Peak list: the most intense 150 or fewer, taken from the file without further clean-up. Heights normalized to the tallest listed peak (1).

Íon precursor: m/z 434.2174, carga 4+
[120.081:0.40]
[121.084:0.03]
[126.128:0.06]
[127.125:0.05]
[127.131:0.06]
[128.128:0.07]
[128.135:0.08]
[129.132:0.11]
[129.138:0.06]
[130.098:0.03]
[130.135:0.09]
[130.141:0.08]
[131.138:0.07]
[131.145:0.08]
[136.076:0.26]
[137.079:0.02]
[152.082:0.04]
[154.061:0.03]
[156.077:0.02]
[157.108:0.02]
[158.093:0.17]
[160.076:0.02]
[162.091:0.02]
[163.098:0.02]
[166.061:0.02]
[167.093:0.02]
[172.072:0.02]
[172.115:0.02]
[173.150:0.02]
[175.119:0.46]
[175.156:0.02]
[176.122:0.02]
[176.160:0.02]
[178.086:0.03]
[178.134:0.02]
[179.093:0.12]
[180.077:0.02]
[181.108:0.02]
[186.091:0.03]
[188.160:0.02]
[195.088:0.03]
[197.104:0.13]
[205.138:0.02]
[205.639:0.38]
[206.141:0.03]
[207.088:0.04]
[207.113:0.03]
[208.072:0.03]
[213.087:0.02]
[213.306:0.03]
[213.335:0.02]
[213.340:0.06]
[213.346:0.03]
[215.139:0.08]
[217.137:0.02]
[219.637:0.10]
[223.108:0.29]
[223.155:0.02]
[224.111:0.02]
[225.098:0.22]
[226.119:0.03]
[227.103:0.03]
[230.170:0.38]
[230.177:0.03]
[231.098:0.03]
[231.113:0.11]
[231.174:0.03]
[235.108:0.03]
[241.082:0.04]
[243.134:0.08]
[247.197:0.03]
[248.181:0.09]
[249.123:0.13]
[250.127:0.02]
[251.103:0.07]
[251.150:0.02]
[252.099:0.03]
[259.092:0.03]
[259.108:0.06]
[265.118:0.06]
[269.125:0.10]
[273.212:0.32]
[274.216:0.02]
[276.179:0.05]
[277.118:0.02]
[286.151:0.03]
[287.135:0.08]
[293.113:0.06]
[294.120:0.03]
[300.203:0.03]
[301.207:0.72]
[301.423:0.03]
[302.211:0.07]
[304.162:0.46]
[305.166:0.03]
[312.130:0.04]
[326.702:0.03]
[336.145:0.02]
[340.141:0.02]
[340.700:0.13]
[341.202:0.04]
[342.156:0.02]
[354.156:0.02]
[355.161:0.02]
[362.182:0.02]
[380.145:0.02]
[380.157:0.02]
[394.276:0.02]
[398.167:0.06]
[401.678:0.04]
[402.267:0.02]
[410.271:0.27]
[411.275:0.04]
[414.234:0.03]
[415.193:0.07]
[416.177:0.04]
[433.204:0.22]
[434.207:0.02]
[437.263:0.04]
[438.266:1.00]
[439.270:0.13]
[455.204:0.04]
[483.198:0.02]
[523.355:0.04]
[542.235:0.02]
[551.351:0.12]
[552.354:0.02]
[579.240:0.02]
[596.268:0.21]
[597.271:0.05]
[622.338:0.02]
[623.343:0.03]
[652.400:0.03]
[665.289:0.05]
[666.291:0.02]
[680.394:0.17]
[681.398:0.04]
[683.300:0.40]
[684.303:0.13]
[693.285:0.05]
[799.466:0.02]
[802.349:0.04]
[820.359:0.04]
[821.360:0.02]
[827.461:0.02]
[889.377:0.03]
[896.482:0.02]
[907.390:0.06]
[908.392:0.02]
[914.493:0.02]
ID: [TMT6plex]-AHLEFSHSYEER (99%)
PTMs: a TMT 6/10/11-plex tag on the N-terminus; Molecular formula: C74[13C]4H113N20[15N]O24; Bond coverage: 10 of 11; Residues the ladder does not order: Y9-E10
Annotation: 438.27 = b2; 301.21 = b1; 175.12 = y1; 304.16 = y2; 683.30 = y5; 120.08 = Imm-F; 230.17 = intact tag; 273.21 = a1; 223.11 = internal-SY-28; 410.27 = a2; 136.08 = Imm-Y; 225.10 = internal-SH; 596.27 = y4; 158.09 = y1-17; 680.39 = b4; 197.10 = internal-SH-28; 340.70 = b4^2; 684.30 = y5 iso1; 439.27 = b2 iso1; 249.12 = internal-EF-28; 551.35 = b3; 129.13 = tag reporter; 219.64 = b2^2; 130.14 = tag reporter; 243.13 = internal-LE; 287.14 = y2-17; 130.14 = tag reporter; 215.14 = internal-LE-28; 131.15 = tag reporter; 128.14 = tag reporter; 131.14 = tag reporter; 251.10 = internal-SY; 302.21 = b1 iso1; 128.13 = tag reporter; 415.19 = y3-18; 126.13 = tag reporter; 129.14 = tag reporter; 127.13 = tag reporter; 907.39 = y7; 293.11 = internal-YE; 259.11 = internal-EF-18; 265.12 = internal-YE-28; 127.13 = tag reporter; 597.27 = y4 iso1; 276.18 = b3^2; 665.29 = y5-18; 820.36 = y6; 241.08 = internal-EE-18; 207.09 = internal-SH-18; 523.36 = a3; 341.20 = b4^2 iso1; 416.18 = y3-17; 681.40 = b4 iso1; 802.35 = y6-18; 312.13 = internal-SHS; 401.68 = y6-18^2; 411.28 = a2 iso1; 259.09 = internal-EE; 286.15 = y2-18; 305.17 = y2 iso1; 294.12 = internal-SHS-18; 652.40 = a4; 235.11 = internal-FS; 121.08 = Imm-F iso1; 889.38 = y7-18; 414.23 = b5^2; 231.10 = internal-EE-28; 207.11 = internal-FS-28; 896.48 = b6-18; 176.12 = y1 iso1; 827.46 = b5; 274.22 = a1 iso1; 137.08 = Imm-Y iso1; 251.15 = internal-HL; 380.15 = internal-SYE; 552.35 = b3 iso1; 342.16 = y5^2; 579.24 = y4-17; 277.12 = internal-EF; 224.11 = internal-SY-28 iso1; 821.36 = y6 iso1; 157.11 = y1-18; 666.29 = y5-18 iso1; 914.49 = b6; 799.47 = a5; 908.39 = y7 iso1; 250.13 = internal-EF-28 iso1; 223.16 = internal-HL-28

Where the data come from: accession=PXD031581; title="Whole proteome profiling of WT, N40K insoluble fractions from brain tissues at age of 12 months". Material from Mus musculus was analysed. The sample: run type: fraction series; material: hippocampus; time: 12 months of age; extract: RIPA-insoluble fraction (8 M urea, 2% SDS); tmt mix: wild type and N40K transgenic; fraction: 34. Digestion was done with trypsin. Fragmentation by HCD; spectra measured on Q Exactive HF.